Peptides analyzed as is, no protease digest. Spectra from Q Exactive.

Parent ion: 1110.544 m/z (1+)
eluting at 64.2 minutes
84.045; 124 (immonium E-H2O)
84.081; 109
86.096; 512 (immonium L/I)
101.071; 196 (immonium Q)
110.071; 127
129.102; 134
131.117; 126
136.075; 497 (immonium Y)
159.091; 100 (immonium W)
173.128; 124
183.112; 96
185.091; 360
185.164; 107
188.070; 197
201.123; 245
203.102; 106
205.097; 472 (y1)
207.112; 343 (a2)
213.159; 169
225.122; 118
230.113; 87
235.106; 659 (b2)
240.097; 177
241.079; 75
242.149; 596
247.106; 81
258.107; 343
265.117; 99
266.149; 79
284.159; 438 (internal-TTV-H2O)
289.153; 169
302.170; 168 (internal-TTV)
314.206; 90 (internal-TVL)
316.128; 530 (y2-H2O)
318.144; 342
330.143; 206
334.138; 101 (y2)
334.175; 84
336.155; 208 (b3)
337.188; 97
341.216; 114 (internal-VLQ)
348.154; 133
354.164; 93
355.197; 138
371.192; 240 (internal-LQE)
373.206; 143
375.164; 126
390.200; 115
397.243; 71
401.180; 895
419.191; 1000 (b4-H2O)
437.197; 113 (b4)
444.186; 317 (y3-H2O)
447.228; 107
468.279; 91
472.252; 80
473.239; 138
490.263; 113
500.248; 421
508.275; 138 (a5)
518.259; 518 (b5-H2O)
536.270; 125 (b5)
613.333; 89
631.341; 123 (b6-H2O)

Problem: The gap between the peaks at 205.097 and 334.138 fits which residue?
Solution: The gap is 129.041, which matches glutamate (E), residue mass 129.043.

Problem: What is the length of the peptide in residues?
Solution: Peptide length = 9 residues.

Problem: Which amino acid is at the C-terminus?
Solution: Residue: tryptophan (W).

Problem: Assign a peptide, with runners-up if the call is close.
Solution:
1. AYTTVLQEW | 99%

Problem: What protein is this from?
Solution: KN motif and ankyrin repeat domain-containing protein 2 (KANK2, Q63ZY3), residues 619 to 627.